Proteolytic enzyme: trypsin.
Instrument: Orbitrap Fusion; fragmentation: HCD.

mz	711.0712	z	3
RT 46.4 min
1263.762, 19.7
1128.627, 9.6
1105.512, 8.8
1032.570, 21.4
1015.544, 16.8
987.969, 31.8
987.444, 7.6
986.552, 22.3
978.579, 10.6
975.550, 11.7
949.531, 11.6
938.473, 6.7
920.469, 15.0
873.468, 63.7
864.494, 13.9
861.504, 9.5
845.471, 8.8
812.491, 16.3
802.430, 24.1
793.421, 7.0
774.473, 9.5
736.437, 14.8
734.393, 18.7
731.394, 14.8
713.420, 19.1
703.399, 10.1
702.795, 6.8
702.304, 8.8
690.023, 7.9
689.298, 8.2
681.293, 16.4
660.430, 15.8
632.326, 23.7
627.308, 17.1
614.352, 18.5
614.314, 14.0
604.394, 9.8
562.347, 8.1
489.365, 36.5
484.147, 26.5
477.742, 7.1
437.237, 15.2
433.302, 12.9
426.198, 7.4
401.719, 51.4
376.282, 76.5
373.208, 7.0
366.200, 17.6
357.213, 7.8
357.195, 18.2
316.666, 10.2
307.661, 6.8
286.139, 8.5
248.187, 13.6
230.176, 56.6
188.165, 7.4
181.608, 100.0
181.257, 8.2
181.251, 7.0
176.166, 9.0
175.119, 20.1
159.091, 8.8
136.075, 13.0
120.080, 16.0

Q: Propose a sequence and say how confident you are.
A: (tmt)-GSGNSVAALLGNSNGNLK(tmt) [almost certain]

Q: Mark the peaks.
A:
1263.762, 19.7 [?]
1128.627, 9.6 [y9-NH3]
1105.512, 8.8 [?]
1032.570, 21.4 [y8]
1015.544, 16.8 [y8-NH3]
987.969, 31.8 [?]
987.444, 7.6 [?]
986.552, 22.3 [b9]
978.579, 10.6 [?]
975.550, 11.7 [y7]
949.531, 11.6 [?]
938.473, 6.7 [?]
920.469, 15.0 [?]
873.468, 63.7 [b8]
864.494, 13.9 [?]
861.504, 9.5 [y6]
845.471, 8.8 [a8]
812.491, 16.3 [?]
802.430, 24.1 [b7]
793.421, 7.0 [?]
774.473, 9.5 [y5]
736.437, 14.8 [?]
734.393, 18.7 [?]
731.394, 14.8 [b6]
713.420, 19.1 [?]
703.399, 10.1 [a6]
702.795, 6.8 [?]
702.304, 8.8 [?]
690.023, 7.9 [?]
689.298, 8.2 [?]
681.293, 16.4 [?]
660.430, 15.8 [y4]
632.326, 23.7 [b5]
627.308, 17.1 [?]
614.352, 18.5 [?]
614.314, 14.0 [b5-H2O]
604.394, 9.8 [?]
562.347, 8.1 [?]
489.365, 36.5 [y2]
484.147, 26.5 [?]
477.742, 7.1 [?]
437.237, 15.2 [?]
433.302, 12.9 [?]
426.198, 7.4 [?]
401.719, 51.4 [?]
376.282, 76.5 [y1]
373.208, 7.0 [?]
366.200, 17.6 [?]
357.213, 7.8 [?]
357.195, 18.2 [?]
316.666, 10.2 [?]
307.661, 6.8 [?]
286.139, 8.5 [?]
248.187, 13.6 [?]
230.176, 56.6 [?]
188.165, 7.4 [?]
181.608, 100.0 [?]
181.257, 8.2 [?]
181.251, 7.0 [?]
176.166, 9.0 [?]
175.119, 20.1 [?]
159.091, 8.8 [?]
136.075, 13.0 [?]
120.080, 16.0 [?]

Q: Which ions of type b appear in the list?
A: b5, b6, b7, b8 and b9.

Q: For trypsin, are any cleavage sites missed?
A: Zero.